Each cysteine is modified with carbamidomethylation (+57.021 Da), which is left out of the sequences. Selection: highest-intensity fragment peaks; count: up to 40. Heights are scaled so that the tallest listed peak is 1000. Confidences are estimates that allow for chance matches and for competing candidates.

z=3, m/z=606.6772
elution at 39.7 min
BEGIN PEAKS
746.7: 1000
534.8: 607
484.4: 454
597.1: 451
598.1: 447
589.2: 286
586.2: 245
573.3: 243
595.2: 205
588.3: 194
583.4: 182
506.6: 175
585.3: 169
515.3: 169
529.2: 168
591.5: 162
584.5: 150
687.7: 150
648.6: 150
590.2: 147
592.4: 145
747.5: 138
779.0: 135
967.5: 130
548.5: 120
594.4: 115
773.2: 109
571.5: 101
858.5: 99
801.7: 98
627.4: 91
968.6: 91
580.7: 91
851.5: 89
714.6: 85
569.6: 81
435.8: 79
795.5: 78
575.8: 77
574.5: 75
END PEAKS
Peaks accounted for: 589.2: y5 | 773.2: y7 | 435.8: y8^2 | 967.5: y9 | 484.4: y9^2 | 548.5: y10^2 | 648.6: y12^2 | 746.7: y14^2 | 573.3: y16^3 | 851.5: b8 | 779.0: b15^2 | 590.2: y5 M+1 | 968.6: y9 M+1
Match: TPQPVSIKPPPSEVVSR
Confidence: 99%
Mods: none
Error: +2.8 ppm
Matched intensity: 39%
Backbone bonds with an ion: 9 of 16
From protein: Protein CASC3 (Casc3, Q8K3X0)
Location: 680-696
Order taken from the database: P2-Q3, P4-V5, S6-I7, P11-S12, E13-V15, S16-R17

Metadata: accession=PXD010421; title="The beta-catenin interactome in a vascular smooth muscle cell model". The sample was obtained from Rattus norvegicus. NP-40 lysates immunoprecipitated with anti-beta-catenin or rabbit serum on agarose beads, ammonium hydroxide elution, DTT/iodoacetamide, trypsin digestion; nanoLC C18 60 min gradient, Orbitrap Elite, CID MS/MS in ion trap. The sample: strain: A10 (ATCC CRL-1476); material: aortic vascular smooth muscle cells; medium: high glucose DMEM with 10% fetal bovine serum; treatment: rabbit serum control pull-down; extract: immunoprecipitate eluate. Digestion of the proteins employed trypsin. Spectra were acquired by CID fragmentation; the instrument was LTQ Orbitrap Elite. Fragment m/z values are accurate only to about 0.5.